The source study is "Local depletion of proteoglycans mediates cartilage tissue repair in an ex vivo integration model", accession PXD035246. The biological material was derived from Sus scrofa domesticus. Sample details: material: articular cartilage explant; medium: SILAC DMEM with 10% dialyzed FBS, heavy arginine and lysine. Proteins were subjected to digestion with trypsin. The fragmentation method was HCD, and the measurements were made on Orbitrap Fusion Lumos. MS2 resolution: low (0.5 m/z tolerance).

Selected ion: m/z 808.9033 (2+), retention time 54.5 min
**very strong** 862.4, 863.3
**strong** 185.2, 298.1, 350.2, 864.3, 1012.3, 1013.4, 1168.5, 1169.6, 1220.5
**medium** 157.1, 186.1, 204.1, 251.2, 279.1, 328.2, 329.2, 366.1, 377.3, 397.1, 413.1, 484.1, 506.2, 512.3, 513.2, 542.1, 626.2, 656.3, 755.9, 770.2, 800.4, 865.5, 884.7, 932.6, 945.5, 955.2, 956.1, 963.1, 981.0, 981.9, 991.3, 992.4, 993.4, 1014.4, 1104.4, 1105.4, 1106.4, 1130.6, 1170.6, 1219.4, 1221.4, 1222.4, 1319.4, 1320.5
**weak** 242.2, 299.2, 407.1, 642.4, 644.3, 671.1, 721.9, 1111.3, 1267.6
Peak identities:
185.2 → y1
251.2 → a2
279.1 → b2
298.1 → y2
350.2 → b3
506.2 → b5
542.1 → y4
644.3 → b7-H2O
671.1 → y5
770.2 → y6
955.2 → y8
1012.3 → y9
1013.4 → y9+i
1111.3 → y10
1168.5 → y11
1169.6 → y11+i
1267.6 → y12
1319.4 → b13
1320.5 → b13+i
Possible peptides:
* MFAVGVGNAVEDELR(+10) (98%)
Chemical formula: C63[13C]6H111N15[15N]4O23S | Matched intensity: 34% | Backbone bonds with an ion: 11 of 14 | Species: Sus scrofa | Measured neutral mass: 1615.792 Da | Stretches of unproven order: M1-F2, N8-A9, D12-E13